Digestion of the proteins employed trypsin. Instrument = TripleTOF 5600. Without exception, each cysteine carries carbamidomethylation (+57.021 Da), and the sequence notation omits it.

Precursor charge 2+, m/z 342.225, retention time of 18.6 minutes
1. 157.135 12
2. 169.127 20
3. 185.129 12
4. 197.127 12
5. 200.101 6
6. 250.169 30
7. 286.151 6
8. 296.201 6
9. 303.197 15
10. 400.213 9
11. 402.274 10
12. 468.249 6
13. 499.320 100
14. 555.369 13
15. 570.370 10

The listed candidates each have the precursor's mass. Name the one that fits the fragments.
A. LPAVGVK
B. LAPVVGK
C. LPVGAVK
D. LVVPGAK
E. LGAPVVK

Candidate B: LAPVVGK.

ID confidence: 0.95
Fragment assignments: 157.14 is a2+ | 185.13 is b2+ | 250.17 is y5++ | 303.20 is y3+ | 402.27 is y4+ | 499.32 is y5+ | 570.37 is y6+